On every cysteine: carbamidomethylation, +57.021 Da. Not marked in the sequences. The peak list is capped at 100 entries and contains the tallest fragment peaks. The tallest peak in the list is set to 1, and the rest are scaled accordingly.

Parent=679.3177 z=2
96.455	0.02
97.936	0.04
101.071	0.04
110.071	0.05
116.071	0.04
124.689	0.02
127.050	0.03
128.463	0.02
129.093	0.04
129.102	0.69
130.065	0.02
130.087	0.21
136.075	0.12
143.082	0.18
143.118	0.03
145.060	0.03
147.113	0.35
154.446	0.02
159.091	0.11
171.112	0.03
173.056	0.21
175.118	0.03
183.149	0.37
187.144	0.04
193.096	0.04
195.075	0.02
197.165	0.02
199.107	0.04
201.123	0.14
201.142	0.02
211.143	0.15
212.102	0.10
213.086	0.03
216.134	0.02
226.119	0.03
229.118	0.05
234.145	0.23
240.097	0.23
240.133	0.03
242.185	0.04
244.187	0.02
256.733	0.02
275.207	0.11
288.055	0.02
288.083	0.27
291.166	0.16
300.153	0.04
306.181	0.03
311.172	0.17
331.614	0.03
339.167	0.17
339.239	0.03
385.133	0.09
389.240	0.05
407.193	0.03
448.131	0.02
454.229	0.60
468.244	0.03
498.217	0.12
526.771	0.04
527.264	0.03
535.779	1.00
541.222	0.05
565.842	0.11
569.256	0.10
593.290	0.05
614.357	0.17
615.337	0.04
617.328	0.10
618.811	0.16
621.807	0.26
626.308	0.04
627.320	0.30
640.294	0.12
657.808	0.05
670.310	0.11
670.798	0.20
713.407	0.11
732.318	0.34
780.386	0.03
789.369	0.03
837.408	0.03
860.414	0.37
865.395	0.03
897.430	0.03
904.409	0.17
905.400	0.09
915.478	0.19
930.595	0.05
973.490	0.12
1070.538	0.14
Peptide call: N(+0.98)GDPIKYDYGSK, probability 99%
Modified residues: deamidation on N1; Chemical formula: C60H88N14O22; Precursor mass error: +0.8 ppm; Matched intensity: 64%; Bond coverage: 11 of 11; Organism: Nematostella vectensis; Residues whose order the peaks leave open: none
Interpreted peaks:
129.102 y1-H2O
130.087 y1-NH3
136.075 imm(Y)
145.060 a2
147.113 y1
173.056 b2
183.149 int. PI-CO
211.143 int. PI
213.086 int. DP
216.134 y2-H2O
234.145 y2
242.185 int. IK
288.083 b3
291.166 y3
339.239 int. PIK
385.133 b4
407.193 int. KYD
454.229 y4
498.217 b5
526.771 y9-H2O++
527.264 y9-NH3++
535.779 y9++
569.256 y5
593.290 y10++
617.328 int. PIKYD
621.807 y11++
626.308 b6
670.310 p-H2O++
670.798 p-NH3++
732.318 y6
789.369 b7
860.414 y7
904.409 b8
973.490 y8
1070.538 y9

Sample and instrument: Sample origin: Nematostella vectensis. The protein sample was treated with trypsin for digestion. The measurements used Q Exactive as the mass spectrometer and HCD for fragmentation.